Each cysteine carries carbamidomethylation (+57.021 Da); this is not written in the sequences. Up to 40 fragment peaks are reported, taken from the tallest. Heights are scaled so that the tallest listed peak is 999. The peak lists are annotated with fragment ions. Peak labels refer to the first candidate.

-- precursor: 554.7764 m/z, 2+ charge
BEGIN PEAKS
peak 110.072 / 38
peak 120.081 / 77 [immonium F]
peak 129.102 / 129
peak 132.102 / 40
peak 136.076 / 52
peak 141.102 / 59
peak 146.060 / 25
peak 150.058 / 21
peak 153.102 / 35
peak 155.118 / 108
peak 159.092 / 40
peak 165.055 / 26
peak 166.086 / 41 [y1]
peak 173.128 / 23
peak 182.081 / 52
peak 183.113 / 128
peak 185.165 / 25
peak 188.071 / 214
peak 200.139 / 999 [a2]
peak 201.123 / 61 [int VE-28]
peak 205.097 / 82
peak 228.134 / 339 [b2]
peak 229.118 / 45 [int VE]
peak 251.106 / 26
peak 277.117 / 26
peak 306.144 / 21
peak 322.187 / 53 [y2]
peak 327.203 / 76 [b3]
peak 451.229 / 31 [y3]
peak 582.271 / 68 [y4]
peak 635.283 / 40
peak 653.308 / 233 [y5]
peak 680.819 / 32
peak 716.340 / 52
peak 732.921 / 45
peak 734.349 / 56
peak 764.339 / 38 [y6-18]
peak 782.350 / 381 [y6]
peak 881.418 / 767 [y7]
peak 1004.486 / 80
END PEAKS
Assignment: NIVEAMERF 99%
Mods: none; Molecular formula: C48H77N13O15S; Calculated mass: 1107.5383 Da; Error: -0.0 ppm; Cleavages seen: 7 of 8; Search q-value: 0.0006; Taxon: Homo sapiens

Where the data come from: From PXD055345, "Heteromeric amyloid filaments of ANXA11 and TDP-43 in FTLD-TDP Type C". Sample species: Homo sapiens. Sample conditions: material: prefrontal cortex, sarkosyl-insoluble filament extract; clinical group: FTLD-TDP type C; extract: sarkosyl-insoluble, chymotrypsin digest; fraction: 3. Peptides were produced with chymotrypsin as the protease. Fragmentation by HCD; spectra measured on Q Exactive Plus.